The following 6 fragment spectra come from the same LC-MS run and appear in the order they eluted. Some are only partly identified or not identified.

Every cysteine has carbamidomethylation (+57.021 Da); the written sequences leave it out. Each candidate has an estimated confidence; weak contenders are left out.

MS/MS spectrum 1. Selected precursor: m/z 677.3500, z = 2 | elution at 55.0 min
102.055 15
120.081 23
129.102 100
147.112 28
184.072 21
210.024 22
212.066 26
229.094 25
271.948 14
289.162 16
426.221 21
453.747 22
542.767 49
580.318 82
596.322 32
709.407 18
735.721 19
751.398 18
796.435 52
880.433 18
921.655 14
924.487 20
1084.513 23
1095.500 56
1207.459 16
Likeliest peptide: GVLCQSLGLHNR, 0.90
Modifications: only the fixed ones
Fragment ions:
* 129.102 = a2
* 289.162 = y2
* 426.221 = y3
* 453.747 = y8-H2O^2
* 542.767 = y9^2
* 596.322 = y5
* 709.407 = y6
* 796.435 = y7
* 924.487 = y8
* 1084.513 = y9

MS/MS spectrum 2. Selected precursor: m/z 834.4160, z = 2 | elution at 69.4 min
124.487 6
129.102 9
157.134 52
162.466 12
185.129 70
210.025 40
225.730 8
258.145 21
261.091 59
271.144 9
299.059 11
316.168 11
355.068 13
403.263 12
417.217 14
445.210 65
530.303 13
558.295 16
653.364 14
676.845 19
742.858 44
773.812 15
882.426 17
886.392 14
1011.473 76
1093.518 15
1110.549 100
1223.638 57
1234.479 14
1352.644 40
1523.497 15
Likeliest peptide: AIMEIVENDSYKQK, 0.99
Modifications: none
Fragment ions:
* 129.102 = y1-H2O
* 157.134 = a2
* 185.129 = b2
* 258.145 = y2-NH3
* 261.091 = ME internal
* 316.168 = b3
* 403.263 = y3
* 417.217 = a4
* 445.210 = b4
* 530.303 = a5
* 558.295 = b5
* 653.364 = y5
* 676.845 = y11^2
* 882.426 = y7
* 1011.473 = y8
* 1093.518 = y9-NH3
* 1110.549 = y9
* 1223.638 = y10
* 1352.644 = y11

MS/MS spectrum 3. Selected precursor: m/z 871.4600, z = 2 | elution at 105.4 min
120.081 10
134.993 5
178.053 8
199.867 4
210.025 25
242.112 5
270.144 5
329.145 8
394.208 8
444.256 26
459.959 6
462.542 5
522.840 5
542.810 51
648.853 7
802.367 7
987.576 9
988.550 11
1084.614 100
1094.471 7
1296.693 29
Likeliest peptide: VSTASPDPPSFVLPTAR, 0.90
Modifications: none
Fragment ions:
* 120.081 = imm F
* 270.144 = b3-H2O
* 444.256 = y4
* 542.810 = y10^2
* 648.853 = y12^2
* 1084.614 = y10
* 1296.693 = y12

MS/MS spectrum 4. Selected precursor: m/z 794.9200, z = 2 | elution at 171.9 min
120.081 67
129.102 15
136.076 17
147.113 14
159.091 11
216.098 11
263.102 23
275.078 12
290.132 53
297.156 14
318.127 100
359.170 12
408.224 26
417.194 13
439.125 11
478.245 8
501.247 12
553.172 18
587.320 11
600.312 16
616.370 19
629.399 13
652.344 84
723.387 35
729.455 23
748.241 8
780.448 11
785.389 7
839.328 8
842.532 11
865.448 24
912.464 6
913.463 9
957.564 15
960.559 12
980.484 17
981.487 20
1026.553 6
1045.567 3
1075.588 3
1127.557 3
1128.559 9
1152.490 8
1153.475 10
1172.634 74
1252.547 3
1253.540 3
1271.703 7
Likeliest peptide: MWVPDSMIGALIGAK, 0.90
Modifications: none
Fragment ions:
* 129.102 = y1-H2O
* 147.113 = y1
* 159.091 = imm W
* 290.132 = a2
* 318.127 = b2
* 417.194 = b3
* 629.399 = y7
* 960.559 = y10
* 1075.588 = y11
* 1172.634 = y12
* 1271.703 = y13
Further peaks fit a co-eluting peptide: AGSVWVNCYDVFDAAAPFGGFK, 3+, precursor 793.37. Ions: b3 216.098, y4 408.224, b5 501.247, b6 600.312, y6 652.344, y7 723.387, y10 980.484, y11 1127.557

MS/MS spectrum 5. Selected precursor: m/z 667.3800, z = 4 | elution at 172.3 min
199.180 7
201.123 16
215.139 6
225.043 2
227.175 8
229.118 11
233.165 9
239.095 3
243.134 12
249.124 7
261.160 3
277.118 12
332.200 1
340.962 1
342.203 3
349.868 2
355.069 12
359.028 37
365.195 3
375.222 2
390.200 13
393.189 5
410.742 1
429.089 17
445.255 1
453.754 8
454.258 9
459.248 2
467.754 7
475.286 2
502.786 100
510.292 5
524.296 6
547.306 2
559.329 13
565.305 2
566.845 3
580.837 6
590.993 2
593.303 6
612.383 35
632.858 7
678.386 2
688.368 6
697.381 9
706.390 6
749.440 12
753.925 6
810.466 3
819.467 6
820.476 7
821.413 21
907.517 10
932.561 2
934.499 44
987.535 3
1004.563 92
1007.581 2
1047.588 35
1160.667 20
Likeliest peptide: DLLVDHQIILLEFIPSAHPNILR, 0.99
Modifications: none
Fragment ions:
* 199.180 = LL-CO internal
* 201.123 = a2
* 215.139 = LE-CO internal
* 227.175 = LL internal
* 229.118 = b2
* 233.165 = FI-CO internal
* 243.134 = LE internal
* 249.124 = EF-CO internal
* 261.160 = FI internal
* 277.118 = EF internal
* 342.203 = b3
* 375.222 = y6^2
* 390.200 = LEF internal
* 393.189 = PSAH internal
* 410.742 = y7^2
* 445.255 = y8-H2O^2
* 454.258 = y8^2
* 467.754 = b8^2
* 502.786 = y9^2
* 524.296 = b9^2
* 559.329 = y10^2
* 580.837 = b10^2
* 612.383 = y5
* 632.858 = y11^2
* 697.381 = y12^2
* 749.440 = y6
* 753.925 = y13^2
* 810.466 = y14^2
* 820.476 = y7
* 821.413 = b7
* 907.517 = y8
* 934.499 = b8
* 987.535 = y9-NH3
* 1004.563 = y9
* 1047.588 = b9
* 1160.667 = b10

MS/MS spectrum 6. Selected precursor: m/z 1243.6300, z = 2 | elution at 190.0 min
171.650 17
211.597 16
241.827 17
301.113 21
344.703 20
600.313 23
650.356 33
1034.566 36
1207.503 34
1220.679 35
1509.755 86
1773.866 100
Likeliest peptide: NGEISLVTYSSDVSGVIQSFVER, 0.60 or something else, 0.40
Fragment ions:
* 301.113 = b3
* 1034.566 = y9
* 1220.679 = y11
* 1509.755 = y14
* 1773.866 = y16

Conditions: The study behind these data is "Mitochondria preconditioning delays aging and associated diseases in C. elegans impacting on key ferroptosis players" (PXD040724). The sample comes from Caenorhabditis elegans. The study asks whether mild iron depletion, through frataxin silencing or the iron chelator bipyridine, protects C. elegans against hypoxia-, age- and proteotoxicity-induced neuromuscular decline, possibly by counteracting ferroptosis. Proteomics of worm lysates was used to examine the mechanism. About 4000 worms per sample lysed with a TissueLyser II, in-solution tryptic digestion, micro-SPE clean-up, LC-MS/MS on a Q Exactive. Sample details: material: whole worms; extract: tryptic digest of worm lysate. Digestion protease: trypsin. The instrument used was Q Exactive.